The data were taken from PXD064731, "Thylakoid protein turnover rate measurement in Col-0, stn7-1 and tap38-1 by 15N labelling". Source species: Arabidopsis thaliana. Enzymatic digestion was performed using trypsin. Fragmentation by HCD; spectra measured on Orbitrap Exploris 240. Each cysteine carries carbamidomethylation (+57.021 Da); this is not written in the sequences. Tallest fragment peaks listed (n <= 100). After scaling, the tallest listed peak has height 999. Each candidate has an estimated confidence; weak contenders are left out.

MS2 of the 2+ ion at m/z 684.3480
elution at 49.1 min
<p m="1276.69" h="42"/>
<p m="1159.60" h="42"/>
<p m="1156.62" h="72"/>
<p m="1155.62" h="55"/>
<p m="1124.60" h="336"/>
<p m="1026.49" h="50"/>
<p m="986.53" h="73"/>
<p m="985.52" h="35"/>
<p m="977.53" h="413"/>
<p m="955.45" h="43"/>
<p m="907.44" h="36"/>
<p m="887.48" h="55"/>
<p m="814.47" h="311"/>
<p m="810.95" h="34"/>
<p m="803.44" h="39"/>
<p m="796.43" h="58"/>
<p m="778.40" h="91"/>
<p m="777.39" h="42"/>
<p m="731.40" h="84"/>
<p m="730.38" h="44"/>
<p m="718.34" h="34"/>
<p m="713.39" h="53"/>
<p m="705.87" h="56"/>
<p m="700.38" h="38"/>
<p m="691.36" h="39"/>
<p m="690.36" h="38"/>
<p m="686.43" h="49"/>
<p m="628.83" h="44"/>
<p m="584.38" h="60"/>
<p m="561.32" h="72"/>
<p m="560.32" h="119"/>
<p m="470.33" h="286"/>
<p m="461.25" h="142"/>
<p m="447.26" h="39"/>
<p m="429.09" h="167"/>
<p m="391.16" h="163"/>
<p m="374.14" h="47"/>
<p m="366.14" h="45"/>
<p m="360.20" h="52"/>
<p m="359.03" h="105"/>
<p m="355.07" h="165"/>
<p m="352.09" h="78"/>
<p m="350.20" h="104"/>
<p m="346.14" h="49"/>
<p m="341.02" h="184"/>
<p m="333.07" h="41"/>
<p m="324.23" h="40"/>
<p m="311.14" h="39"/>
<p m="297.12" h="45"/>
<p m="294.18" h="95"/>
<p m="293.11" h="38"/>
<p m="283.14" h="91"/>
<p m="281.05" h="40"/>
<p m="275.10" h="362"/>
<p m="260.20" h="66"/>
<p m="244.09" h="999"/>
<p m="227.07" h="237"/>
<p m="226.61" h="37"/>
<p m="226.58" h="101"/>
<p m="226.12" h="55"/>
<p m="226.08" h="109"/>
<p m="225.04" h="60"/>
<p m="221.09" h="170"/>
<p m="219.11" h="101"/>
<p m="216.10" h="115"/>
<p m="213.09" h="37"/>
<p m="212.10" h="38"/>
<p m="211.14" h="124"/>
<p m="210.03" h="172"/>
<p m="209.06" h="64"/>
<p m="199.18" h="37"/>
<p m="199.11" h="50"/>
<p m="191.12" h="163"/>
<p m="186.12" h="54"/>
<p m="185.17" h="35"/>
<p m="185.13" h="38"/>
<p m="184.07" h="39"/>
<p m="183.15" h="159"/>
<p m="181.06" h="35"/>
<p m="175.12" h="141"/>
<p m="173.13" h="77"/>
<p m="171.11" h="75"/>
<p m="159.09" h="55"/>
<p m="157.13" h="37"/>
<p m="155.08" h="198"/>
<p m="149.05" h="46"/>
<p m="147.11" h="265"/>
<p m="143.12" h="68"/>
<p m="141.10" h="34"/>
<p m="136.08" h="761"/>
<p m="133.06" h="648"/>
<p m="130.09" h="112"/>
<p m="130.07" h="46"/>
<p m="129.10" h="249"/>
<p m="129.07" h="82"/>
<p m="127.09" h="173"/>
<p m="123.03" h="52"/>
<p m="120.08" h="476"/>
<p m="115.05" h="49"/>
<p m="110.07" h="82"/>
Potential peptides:
1. DQFYETNPLLK - 99%
Mods: none | Molecular formula: C63H94N14O20 | Error: +3.3 ppm | Bonds covered: 7 of 10 | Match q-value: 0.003 | Precursor neutral mass: 1366.681 Da | Specificity: one end was not made by the enzyme | Order not fixed by the main ion series: D1-Q2, E5-T6, P8-L9
Peaks accounted for:
m/z 147.11: y1
m/z 260.20: y2
m/z 470.33: y4
m/z 584.38: y5
m/z 814.47: y7
m/z 977.53: y8
m/z 1124.60: y9
m/z 244.09: b2
m/z 391.16: b3
m/z 129.10: y1-H2O
m/z 130.09: y1-NH3
m/z 226.08: b2-H2O
m/z 227.07: b2-NH3
m/z 374.14: b3-NH3
m/z 216.10: a2
m/z 183.15: internal-PL-CO
m/z 211.14: internal-PL
m/z 212.10: internal-NP
m/z 283.14: internal-FY-CO
m/z 293.11: internal-YE
m/z 311.14: internal-FY
m/z 324.23: internal-PLL
m/z 120.08: immonium F
m/z 136.08: immonium Y